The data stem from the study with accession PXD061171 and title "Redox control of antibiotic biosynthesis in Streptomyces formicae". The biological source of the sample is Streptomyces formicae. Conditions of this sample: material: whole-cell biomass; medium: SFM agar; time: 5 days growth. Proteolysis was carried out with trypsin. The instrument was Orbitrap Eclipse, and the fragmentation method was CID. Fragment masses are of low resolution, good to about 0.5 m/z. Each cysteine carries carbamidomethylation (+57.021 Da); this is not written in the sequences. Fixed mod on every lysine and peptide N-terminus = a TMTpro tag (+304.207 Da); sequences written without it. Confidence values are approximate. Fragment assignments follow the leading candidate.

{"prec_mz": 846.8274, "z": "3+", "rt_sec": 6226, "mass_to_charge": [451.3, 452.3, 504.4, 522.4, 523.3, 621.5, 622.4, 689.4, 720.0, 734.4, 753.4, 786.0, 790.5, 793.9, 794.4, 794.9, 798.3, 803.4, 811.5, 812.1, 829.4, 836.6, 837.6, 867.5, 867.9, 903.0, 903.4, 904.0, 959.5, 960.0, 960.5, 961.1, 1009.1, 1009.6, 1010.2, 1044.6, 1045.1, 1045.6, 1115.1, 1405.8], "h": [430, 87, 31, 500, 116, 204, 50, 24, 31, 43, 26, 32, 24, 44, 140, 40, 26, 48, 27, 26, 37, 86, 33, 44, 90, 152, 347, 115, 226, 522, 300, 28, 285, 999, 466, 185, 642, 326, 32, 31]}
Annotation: y1 at 451.3 | y1 isotope at 452.3 | y2-H2O at 504.4 | y2 at 522.4 | y2 isotope at 523.3 | y3 at 621.5 | y3 isotope at 622.4 | b4 at 689.4 | y4 at 734.4 | b12++ at 753.4 | b5 at 836.6 | b5 isotope at 837.6 | b14++ at 867.9 | b15++ at 903.4 | b16++ at 960.0 | b18++ at 1045.1
Peptide: LSALFPEGGEVTVEALVAK
Chance of being right: 90%
Modified residues: only the fixed ones | Chemical formula: C104[13C]14H194N22[15N]4O34 | Theoretical neutral mass: 2537.4602 Da | Mass error: +0.1 ppm | Intensity explained: 47% | Bond coverage: 8 of 18 | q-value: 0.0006 | From protein: Large ribosomal subunit protein uL15 (rplO, A0A291QDY6) | Protein positions: 86-104 | Protein's organism: Streptomyces formicae | Neutral mass: 2537.460 Da